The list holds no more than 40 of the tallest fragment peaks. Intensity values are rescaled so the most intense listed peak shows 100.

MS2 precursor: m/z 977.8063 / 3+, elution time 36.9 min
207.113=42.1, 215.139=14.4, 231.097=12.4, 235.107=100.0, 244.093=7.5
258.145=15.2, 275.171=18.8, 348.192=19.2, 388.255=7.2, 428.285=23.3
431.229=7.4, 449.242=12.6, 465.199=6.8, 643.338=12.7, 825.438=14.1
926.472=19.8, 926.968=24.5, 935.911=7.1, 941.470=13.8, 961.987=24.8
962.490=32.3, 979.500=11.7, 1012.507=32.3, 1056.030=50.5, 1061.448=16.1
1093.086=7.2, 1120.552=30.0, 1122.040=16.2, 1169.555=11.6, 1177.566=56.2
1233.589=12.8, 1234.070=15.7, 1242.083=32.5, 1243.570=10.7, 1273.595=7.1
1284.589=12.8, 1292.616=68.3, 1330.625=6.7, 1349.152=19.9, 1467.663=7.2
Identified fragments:
y2 275.17
y3 388.26
y13 2+ 825.44
y15 2+ 926.47
y16 2+ 961.99
y17 2+ 1012.51
y18 2+ 1056.03
y19 2+ 1120.55
y20 2+ 1177.57
y21 2+ 1242.08
y22 2+ 1292.62
y23 2+ 1349.15
b2 235.11
b3 348.19
b4 449.24
y2-NH3 258.15
y21-NH3 2+ 1233.59
b4-H2O 431.23
a2 207.11
IT internal 215.14
TE internal 231.10
EN internal 244.09
y15 2+ iso1 926.97
y16 2+ iso1 962.49
Leading candidate: YAITENESTASDSEIIRENLC(cam)FIQK, 0.99
Mods: carbamidomethylation on C21; Calculated mass: 2930.3968 Da; Precursor error: +0.1 ppm; Bond coverage: 12 of 24; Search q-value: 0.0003; Residues the ladder does not order: Y1-A2, S11-D12, S13-F22, Q24-K25

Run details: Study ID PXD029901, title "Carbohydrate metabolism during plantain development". In terms of species, the sample is from Musa AAB Group. Experimental condition: material: fruit pulp; extract: phenol extraction, ammonium acetate precipitation, tryptic digest. Proteins were cut into peptides with trypsin. The mass spectrometer was Q Exactive.